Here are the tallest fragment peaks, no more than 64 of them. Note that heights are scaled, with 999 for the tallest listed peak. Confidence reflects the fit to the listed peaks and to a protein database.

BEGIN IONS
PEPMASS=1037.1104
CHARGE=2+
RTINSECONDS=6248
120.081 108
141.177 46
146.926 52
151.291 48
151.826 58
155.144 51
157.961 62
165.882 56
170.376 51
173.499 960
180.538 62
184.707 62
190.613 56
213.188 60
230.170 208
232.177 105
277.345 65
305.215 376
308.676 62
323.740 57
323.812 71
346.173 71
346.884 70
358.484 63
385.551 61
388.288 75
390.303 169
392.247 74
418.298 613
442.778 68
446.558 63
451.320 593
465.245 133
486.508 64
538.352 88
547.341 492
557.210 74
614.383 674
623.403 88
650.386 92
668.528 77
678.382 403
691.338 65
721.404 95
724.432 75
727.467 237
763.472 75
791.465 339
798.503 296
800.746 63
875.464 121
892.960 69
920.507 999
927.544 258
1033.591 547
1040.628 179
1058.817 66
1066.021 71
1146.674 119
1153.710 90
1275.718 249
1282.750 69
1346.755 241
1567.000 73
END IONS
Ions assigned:
ion	m/z
y1 +K[TMTpro]	451.320
y2 +Y	614.383
y3 +I	727.467
y4 +A	798.503
y5 +E	927.544
y6 +I	1040.628
y7 +I	1153.710
y8 +E	1282.750
b1 +[TMTpro]-L	418.298
b2 +E	547.341
b3 +M	678.382
b4 +L	791.465
b5 +E	920.507
b6 +I	1033.591
b7 +I	1146.674
b8 +E	1275.718
b9 +A	1346.755
a1	390.303
a3	650.386
a4	763.472
whole tag	305.215
Call: [TMTpro]-LEMLEIIEAIYK[TMTpro] [99%]
Modifications: a TMTpro tag on the N-terminus and a TMTpro tag on K12 | Chemical formula: C84[13C]14H163N15[15N]4O26S | Calculated mass: 2072.2088 Da | Intensity explained: 64% | Backbone bonds with an ion: 11 of 11 | Residues the ladder does not order: none

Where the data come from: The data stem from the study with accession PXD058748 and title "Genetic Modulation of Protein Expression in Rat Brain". Biological source: Rattus norvegicus. Experimental condition: material: whole brain. Digestion enzyme: trypsin. For these measurements the instrument was Orbitrap Fusion and fragmentation was done by HCD.